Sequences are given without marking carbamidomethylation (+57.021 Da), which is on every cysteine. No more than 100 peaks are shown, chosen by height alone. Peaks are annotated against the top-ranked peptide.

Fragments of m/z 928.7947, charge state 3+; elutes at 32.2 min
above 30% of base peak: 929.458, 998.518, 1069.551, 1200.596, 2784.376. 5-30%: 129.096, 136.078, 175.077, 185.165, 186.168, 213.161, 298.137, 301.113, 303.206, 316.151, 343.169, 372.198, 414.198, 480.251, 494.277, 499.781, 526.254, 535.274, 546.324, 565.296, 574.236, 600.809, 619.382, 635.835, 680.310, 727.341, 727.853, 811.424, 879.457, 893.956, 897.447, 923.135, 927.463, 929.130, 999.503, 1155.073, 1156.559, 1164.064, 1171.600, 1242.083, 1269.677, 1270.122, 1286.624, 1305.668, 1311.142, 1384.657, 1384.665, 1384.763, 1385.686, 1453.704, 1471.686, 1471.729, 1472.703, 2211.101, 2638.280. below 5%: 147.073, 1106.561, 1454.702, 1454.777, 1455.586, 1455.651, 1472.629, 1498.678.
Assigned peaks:
ion	m/z
imm Y	136.08
int. IDS-H2O	298.14
y3	303.21
int. IDS	316.15
y10²⁺	535.27
y5	546.32
b6	574.24
y11²⁺	600.81
b14-H2O²⁺	727.34
b14-NH3²⁺	727.85
y8-H2O	879.46
p-NH3³⁺	923.14
y9	998.52
y10	1069.55
y21-NH3²⁺	1155.07
b11	1156.56
y11	1200.60
b24²⁺	1270.12
y24²⁺	1305.67
b25-NH3²⁺	1311.14
b13	1384.67
b14-H2O	1453.70
b14-H2O 13C	1454.70
b14	1471.69
y20	2211.10
b25	2638.28
p	2784.38
Putative peptide: SSGNIDPTRDLIDSLMATSTYKDGVK 90%
Calculated monoisotopic mass: 2783.3647 Da
Error: -0.9 ppm
Share of listed intensity explained: 55%
Cleavages seen: 12 of 25
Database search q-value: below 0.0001
Precursor neutral mass: 2783.362 Da

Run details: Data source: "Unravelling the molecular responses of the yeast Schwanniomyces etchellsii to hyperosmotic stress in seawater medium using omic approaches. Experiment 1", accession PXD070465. The sample: organism: Schwanniomyces etchellsii; strain: CECT 11406; material: yeast cells. Enzymatic digestion was performed using trypsin. Spectra from TripleTOF 6600+.